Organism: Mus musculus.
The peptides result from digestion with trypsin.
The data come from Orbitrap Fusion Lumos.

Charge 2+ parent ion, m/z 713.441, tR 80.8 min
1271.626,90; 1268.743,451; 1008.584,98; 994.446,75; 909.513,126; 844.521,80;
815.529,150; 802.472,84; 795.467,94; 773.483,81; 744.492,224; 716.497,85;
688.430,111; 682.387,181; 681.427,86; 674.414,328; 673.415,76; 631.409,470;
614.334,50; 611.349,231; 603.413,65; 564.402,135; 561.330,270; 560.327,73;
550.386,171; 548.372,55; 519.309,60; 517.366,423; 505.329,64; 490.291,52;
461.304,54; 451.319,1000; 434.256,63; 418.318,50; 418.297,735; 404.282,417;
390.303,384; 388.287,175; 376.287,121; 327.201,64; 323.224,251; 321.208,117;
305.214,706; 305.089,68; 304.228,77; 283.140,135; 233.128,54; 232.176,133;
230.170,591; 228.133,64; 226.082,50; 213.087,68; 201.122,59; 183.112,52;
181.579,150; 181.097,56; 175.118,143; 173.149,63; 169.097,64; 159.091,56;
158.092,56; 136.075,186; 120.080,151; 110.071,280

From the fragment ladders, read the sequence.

A precursor at m/z 713.441 with charge 2+ means a neutral mass of 1424.867 Da.

y series, C-terminal end first, starting from the mass of water plus a proton (19.018):
y1 451.319: +432.301 = K(+304.21)
y2 611.349: +160.030 = C(+57.02)
y3 682.387: +71.038 = A
y4 795.467: +113.080 = L/I
y5 909.513: +114.046 = N
y6 1008.584: +99.071 = V
How far from the last y ion to MH+? 417.29 = L/I with the terminal +304.21

b series | from N-terminus | start H+ (1.007):
b1 418.297: +417.290 = L/I with the terminal +304.21
b2 517.366: +99.069 = V
b3 631.409: +114.043 = N
b4 744.492: +113.083 = L/I
b5 815.529: +71.037 = A
Last b ion to whole peptide (MH+, less water): 592.34 = a gap that may be C(+57.02) + K(+304.21) (this step gives no order)

The matching sequence is (+304.21)-IVNLAC(+57.02)K(+304.21), which has a calculated mass of 1424.867 Da. The ladders do not distinguish L from I.

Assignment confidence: confident
Fragment annotation: [(305.21, "intact tag"), (327.20, "int VNL"), (390.30, "a1"), (418.30, "b1"), (451.32, "y1"), (517.37, "b2"), (603.41, "a3"), (611.35, "y2"), (631.41, "b3"), (682.39, "y3"), (716.50, "a4"), (744.49, "b4"), (795.47, "y4"), (815.53, "b5"), (909.51, "y5"), (1008.58, "y6")]